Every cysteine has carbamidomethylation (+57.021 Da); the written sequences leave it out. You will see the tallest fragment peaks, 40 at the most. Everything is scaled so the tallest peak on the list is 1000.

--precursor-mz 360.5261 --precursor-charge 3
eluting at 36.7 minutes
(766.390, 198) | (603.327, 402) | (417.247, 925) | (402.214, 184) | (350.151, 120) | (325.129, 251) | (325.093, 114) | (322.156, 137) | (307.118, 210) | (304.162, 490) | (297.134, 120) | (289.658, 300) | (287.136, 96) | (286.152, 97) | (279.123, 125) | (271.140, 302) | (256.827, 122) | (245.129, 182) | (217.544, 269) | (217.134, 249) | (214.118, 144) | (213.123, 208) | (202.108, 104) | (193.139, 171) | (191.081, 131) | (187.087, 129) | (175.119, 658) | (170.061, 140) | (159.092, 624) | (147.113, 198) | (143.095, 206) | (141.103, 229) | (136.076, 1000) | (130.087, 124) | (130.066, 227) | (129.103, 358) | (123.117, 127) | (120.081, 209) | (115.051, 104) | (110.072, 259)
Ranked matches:
  AK(gg)YWLER - confident, 99%
Chemical formula: C50H74N14O13
Precursor mass error: +0.5 ppm
Explained intensity: 46%
Cleavages seen: 5 of 6
Protein: E3 SUMO-protein ligase RanBP2 (RANBP2, P49792)
Position in protein: 114-120
Measured neutral mass: 1078.556 Da
Labelled peaks:
| m/z | ion |
|---|---|
| 136.076 | Imm-Y |
| 417.247 | y3 |
| 175.119 | y1 |
| 159.092 | Imm-W |
| 304.162 | y2 |
| 603.327 | y4 |
| 766.390 | y5 |
| 322.156 | internal YW-CO |
| 350.151 | internal YW |
| 286.152 | y2-H2O |
| 287.136 | y2-NH3 |

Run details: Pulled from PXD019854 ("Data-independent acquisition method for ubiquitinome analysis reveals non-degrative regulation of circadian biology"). Sample origin: Homo sapiens. Conditions of this sample: strain: U2OS; material: cells; treatment: MG132 (proteasome inhibitor); dose: 10 µM; time: 4 h; medium: DMEM with 10% fetal bovine serum; extract: diGly (K-ε-GG) antibody enrichment; fraction: pool P2. Digestion was done with trypsin. The measurements used Q Exactive as the mass spectrometer and HCD for fragmentation.